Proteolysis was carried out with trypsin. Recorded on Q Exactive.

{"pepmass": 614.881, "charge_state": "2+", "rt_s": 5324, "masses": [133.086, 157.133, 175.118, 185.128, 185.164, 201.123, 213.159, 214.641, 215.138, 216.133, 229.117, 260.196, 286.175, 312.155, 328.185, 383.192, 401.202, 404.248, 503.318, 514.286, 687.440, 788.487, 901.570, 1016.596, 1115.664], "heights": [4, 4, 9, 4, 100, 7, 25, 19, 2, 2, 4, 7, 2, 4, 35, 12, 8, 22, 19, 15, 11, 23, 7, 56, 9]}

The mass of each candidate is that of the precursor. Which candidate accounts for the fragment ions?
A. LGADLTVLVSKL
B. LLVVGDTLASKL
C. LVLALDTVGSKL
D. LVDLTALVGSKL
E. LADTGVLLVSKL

Answer D: LVDLTALVGSKL.

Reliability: 99%
Ion assignments: 157.133 [AL-CO internal], 185.128 [AL internal], 185.164 [a2], 201.123 [DL-CO internal], 213.159 [b2], 215.138 [LT internal], 216.133 [SK internal], 229.117 [DL internal], 260.196 [y2], 286.175 [LTA internal], 328.185 [b3], 401.202 [DLTA internal], 404.248 [y4], 503.318 [y5], 687.440 [y7], 788.487 [y8], 901.570 [y9], 1016.596 [y10], 1115.664 [y11]